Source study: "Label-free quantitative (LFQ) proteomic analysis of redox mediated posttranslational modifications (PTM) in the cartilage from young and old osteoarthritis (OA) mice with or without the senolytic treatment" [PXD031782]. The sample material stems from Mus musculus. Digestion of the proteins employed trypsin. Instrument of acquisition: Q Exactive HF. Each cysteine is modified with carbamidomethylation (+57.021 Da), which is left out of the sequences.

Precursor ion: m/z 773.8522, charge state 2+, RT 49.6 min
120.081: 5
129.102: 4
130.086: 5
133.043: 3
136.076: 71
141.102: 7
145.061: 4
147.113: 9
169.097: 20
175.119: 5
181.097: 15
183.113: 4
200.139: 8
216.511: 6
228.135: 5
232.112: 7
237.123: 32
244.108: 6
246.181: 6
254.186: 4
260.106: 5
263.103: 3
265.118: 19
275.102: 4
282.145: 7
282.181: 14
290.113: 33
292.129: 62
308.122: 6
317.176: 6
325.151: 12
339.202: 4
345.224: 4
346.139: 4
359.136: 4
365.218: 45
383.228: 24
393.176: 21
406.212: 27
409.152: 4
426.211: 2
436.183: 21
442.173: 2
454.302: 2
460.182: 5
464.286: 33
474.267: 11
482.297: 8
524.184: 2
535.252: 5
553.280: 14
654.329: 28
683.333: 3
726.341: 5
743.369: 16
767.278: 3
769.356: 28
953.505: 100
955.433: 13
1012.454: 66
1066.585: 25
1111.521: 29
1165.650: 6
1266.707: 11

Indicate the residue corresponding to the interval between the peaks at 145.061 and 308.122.
The difference is 163.061, which corresponds to tyrosine (Y), residue mass 163.063.

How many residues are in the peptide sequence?
It contains 12 residues.

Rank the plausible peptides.
[+43.0058]-TYQVGWDTFCVK [fairly confident]

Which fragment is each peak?
- 120.081: immonium F
- 129.102: y1-H2O+
- 130.086: y1-NH3+
- 133.043: immonium C(cam)
- 136.076: immonium Y
- 145.061: b1+
- 147.113: y1+
- 246.181: y2+
- 290.113: b2-H2O+
- 308.122: b2+
- 359.136: int GWD
- 406.212: y3+
- 409.152: int TFC
- 436.183: b3+
- 460.182: int GWDT
- 524.184: int DTFC
- 535.252: b4+
- 553.280: y4+
- 654.329: y5+
- 769.356: y6+
- 955.433: y7+
- 1012.454: y8+
- 1111.521: y9+

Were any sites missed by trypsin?
Count: 0.

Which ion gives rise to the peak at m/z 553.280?
The peak at m/z 553.280 is the ion y4+, which here means the last 4 residues (FCVK), charge 1+.